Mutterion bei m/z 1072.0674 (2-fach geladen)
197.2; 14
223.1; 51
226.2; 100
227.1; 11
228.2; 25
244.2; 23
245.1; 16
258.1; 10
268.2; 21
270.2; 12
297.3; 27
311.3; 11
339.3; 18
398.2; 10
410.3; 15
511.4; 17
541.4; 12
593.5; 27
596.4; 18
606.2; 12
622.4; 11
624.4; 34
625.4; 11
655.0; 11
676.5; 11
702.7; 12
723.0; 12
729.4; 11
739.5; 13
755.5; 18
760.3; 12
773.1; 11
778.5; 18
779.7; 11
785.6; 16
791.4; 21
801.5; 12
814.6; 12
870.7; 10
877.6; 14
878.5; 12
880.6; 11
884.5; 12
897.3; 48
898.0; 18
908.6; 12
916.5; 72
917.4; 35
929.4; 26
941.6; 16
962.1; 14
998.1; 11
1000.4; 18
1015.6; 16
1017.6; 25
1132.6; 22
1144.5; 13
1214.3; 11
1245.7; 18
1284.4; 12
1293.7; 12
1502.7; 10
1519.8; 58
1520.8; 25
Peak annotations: 197.2 = b2-H2O; 258.1 = a3 or y2-NH3; 268.2 = b3-H2O; 511.4 = b5; 596.4 = a6; 624.4 = b6; 625.4 = b6 isotope; 880.6 = y7; 1015.6 = y18 2+; 1245.7 = b12-H2O; 1293.7 = y11; 1502.7 = y13-NH3; 1519.8 = y13; 1520.8 = y13 isotope
Assignment: LTAPKIPEGEKVDFDDIQK
Conf.: very likely, 90%
Molecular formula: C96H155N23O32
Error: -0.3 ppm
Backbone bonds with an ion: 5 of 18
Protein: Troponin T, fast skeletal muscle (Tnnt3, Q9QZ47)
Location: 57-75
Order taken from the database: T2-K5, P7-E8, G9-V12, D13-K19

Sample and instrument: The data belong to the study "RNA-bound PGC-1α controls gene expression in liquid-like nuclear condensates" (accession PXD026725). Species sampled: Mus musculus. The study asks how the C-terminal domain of the transcriptional coactivator PGC-1α binds RNA and assembles protein complexes in muscle cells. Recombinant His-tagged PGC-1α CTD was used to pull down interacting proteins from C2C12 myotube nuclear extracts, with or without RNase treatment, against no-bait controls; TMT proteomics was also performed. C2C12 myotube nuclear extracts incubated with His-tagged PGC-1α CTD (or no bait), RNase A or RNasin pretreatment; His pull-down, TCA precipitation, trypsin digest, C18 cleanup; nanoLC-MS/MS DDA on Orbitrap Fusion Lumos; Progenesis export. Protease: trypsin. MS2 resolution: low (0.5 m/z tolerance).